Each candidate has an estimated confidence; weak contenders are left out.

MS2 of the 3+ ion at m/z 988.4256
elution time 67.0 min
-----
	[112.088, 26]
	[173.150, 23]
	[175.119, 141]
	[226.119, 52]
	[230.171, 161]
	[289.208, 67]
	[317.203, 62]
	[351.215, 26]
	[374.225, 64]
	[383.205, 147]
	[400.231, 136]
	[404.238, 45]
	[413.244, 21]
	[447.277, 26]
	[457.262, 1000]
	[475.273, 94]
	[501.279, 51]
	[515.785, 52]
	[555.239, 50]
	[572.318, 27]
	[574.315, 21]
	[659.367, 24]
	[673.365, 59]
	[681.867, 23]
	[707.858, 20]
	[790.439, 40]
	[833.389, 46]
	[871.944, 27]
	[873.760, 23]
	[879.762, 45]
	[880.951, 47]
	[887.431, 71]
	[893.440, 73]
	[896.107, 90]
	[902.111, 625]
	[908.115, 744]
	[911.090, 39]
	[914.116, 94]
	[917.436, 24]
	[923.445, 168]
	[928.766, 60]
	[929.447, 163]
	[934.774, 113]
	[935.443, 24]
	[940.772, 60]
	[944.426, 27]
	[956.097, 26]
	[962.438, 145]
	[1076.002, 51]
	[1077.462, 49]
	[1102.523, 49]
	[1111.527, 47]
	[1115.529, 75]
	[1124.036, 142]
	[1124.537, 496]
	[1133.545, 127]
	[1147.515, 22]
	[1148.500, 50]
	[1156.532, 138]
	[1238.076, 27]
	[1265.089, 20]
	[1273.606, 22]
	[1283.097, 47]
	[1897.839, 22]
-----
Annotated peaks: 112.09 = R-NH3 immonium | 175.12 = y1 | 230.17 = tag ion | 289.21 = a1 | 317.20 = b1 | 351.22 = internal-PPR | 374.23 = b2 | 383.21 = y3-NH3 | 400.23 = y3 | 404.24 = b6-H3PO4++ | 457.26 = b3-H3PO4 | 501.28 = y4 | 555.24 = b3 | 572.32 = y5 | 673.37 = y6 | 833.39 = y7 | 887.43 = b6-H2O | 944.43 = y8-H2O | 962.44 = y8 | 1077.46 = y9 | 1148.50 = y10
Proposed peptide: [TMT6plex]-SGT[Phospho]PPRPGSVT[Phospho]NM[Oxidation]QADEC[Carbamidomethyl]TATPQR
ID confidence: 55%
Competing matches: [TMT6plex]-SGT[Phospho]PPRPGS[Phospho]VTNM[Oxidation]QADEC[Carbamidomethyl]TATPQR (40%)
Too few site-determining ions to place the modification firmly.
Precursor neutral mass: 2962.255 Da

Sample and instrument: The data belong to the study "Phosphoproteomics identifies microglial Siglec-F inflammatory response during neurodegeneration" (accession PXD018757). Sampled organism(s): Mus musculus. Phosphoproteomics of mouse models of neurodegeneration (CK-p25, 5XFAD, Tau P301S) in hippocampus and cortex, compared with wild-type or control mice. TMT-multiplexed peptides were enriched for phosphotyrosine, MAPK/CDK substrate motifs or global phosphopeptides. Recorded for this sample: method: TMT labelled, phosphopeptide enrichment, LC-MS/MS. Digested with trypsin. Tandem mass spectra were obtained by HCD.